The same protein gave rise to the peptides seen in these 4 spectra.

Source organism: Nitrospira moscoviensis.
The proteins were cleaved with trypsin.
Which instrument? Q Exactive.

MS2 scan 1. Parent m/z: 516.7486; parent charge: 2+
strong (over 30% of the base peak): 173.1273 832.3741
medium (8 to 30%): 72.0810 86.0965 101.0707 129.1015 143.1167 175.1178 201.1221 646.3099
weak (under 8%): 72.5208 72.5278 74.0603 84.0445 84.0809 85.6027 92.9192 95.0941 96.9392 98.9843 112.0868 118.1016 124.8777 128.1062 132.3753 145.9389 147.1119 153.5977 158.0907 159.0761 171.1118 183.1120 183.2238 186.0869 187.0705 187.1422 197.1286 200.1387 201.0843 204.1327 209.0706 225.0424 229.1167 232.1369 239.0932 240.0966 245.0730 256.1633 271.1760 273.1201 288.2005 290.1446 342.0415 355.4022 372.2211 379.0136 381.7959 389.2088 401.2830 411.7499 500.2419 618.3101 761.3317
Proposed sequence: TVADEQVDR
ID confidence: high
Peaks accounted for: 72.0810 -> V immonium | 74.0603 -> a1 | 84.0445 -> E-H2O immonium | 101.0707 -> Q immonium | 112.0868 -> R-NH3 immonium | 143.1167 -> int VA-CO | 158.0907 -> y1-NH3 | 159.0761 -> int AD-CO | 171.1118 -> int VA | 173.1273 -> a2 | 175.1178 -> y1 | 183.1120 -> b2-H2O | 187.0705 -> int AD | 201.1221 -> b2 | 245.0730 -> int DE | 273.1201 -> y2-NH3 | 290.1446 -> y2 | 389.2088 -> y3 | 500.2419 -> y4-NH3 | 646.3099 -> y5 | 761.3317 -> y6 | 832.3741 -> y7

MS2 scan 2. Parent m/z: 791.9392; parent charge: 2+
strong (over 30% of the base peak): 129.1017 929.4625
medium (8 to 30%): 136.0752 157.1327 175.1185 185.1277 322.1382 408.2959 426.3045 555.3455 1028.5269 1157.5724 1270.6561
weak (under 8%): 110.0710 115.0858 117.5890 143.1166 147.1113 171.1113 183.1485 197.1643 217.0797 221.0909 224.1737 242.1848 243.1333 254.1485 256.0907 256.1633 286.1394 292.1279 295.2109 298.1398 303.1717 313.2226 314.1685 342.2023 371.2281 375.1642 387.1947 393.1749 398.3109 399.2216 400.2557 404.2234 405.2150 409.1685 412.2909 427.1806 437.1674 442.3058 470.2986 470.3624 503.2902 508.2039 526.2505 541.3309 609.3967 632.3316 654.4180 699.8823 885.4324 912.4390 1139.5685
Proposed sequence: ALKIEVPAEEVTQR
ID confidence: high
Peaks accounted for: 157.1327 -> a2 | 175.1185 -> y1 | 185.1277 -> b2 | 242.1848 -> int LK | 243.1333 -> int IE | 295.2109 -> b3-H2O | 298.1398 -> int PAE | 303.1717 -> y2 | 313.2226 -> b3 | 342.2023 -> int IEV | 371.2281 -> int KIE | 387.1947 -> y3-NH3 | 398.3109 -> a4 | 404.2234 -> y3 | 408.2959 -> b4-H2O | 426.3045 -> b4 | 427.1806 -> int PAEE | 503.2902 -> y4 | 526.2505 -> int PAEEV | 555.3455 -> b5 | 632.3316 -> y5 | 654.4180 -> b6 | 699.8823 -> y12 2+ | 912.4390 -> y8-NH3 | 929.4625 -> y8 | 1028.5269 -> y9 | 1139.5685 -> y10-H2O | 1157.5724 -> y10 | 1270.6561 -> y11

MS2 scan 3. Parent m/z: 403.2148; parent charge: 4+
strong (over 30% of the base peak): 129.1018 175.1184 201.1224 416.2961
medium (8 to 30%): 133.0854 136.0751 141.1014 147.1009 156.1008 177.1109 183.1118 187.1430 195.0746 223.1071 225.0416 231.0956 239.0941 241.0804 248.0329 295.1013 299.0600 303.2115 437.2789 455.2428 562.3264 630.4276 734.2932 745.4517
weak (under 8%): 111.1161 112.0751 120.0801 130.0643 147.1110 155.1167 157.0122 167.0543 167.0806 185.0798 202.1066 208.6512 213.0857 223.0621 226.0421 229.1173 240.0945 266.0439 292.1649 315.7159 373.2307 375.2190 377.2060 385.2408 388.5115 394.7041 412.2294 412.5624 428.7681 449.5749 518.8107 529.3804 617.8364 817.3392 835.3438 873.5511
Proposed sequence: DIEESYKDTILKR
ID confidence: high
Peaks accounted for: 136.0751 -> Y immonium | 175.1184 -> y1 | 201.1224 -> a2 | 208.6512 -> y3 2+ | 229.1173 -> b2 | 292.1649 -> int YK | 303.2115 -> y2 | 315.7159 -> y5 2+ | 373.2307 -> y6 2+ | 375.2190 -> y9 3+ | 416.2961 -> y3 | 428.7681 -> y7-NH3 2+ | 437.2789 -> y7 2+ | 518.8107 -> y8 2+ | 529.3804 -> y4 | 562.3264 -> y9 2+ | 617.8364 -> y10-H2O 2+ | 630.4276 -> y5 | 745.4517 -> y6 | 873.5511 -> y7

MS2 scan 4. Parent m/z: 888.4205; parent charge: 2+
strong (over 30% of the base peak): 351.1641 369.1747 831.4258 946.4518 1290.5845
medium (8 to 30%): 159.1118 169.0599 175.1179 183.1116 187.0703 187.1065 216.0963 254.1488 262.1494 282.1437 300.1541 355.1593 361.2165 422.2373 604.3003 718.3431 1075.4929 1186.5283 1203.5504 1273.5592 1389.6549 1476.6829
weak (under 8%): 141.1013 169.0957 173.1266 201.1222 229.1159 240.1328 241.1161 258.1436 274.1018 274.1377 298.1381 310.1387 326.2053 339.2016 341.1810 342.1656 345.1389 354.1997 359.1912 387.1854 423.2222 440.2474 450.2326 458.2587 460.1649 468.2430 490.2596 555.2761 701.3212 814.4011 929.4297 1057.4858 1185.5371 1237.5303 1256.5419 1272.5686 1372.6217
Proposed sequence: EGLSVSQEDLNNEVSR
ID confidence: high
Peaks accounted for: 159.1118 -> int SV-CO | 169.0599 -> b2-H2O | 169.0957 -> int SV-H2O | 173.1266 -> int LS-CO | 175.1179 -> y1 | 183.1116 -> int LS-H2O | 187.0703 -> b2 | 187.1065 -> int SV | 201.1222 -> int LS | 216.0963 -> int SQ | 229.1159 -> int DL | 240.1328 -> int GLS-H2O | 258.1436 -> int GLS | 262.1494 -> y2 | 274.1377 -> int SVS | 282.1437 -> b3-H2O | 300.1541 -> b3 | 345.1389 -> int SQE | 359.1912 -> a4 | 361.2165 -> y3 | 369.1747 -> b4-H2O | 387.1854 -> b4 | 460.1649 -> int SQED | 468.2430 -> b5-H2O | 490.2596 -> y4 | 555.2761 -> b6-H2O | 604.3003 -> y5 | 701.3212 -> y6-NH3 | 718.3431 -> y6 | 814.4011 -> y7-NH3 | 831.4258 -> y7 | 929.4297 -> y8-NH3 | 946.4518 -> y8 | 1057.4858 -> y9-H2O | 1075.4929 -> y9 | 1185.5371 -> y10-H2O | 1186.5283 -> y10-NH3 | 1203.5504 -> y10 | 1272.5686 -> y11-H2O | 1273.5592 -> y11-NH3 | 1290.5845 -> y11 | 1372.6217 -> y12-NH3 | 1389.6549 -> y12 | 1476.6829 -> y13

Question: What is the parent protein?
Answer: Trigger factor (tig, A0A0K2G6S9).

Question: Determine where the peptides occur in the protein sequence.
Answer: ALKIEVPAEEVTQR (16-29), TVADEQVDR (138-146), DIEESYKDTILKR (291-303), EGLSVSQEDLNNEVSR (377-392).

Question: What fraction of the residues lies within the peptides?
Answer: Of the 440 residues in the protein, the peptides cover 52, or 12%.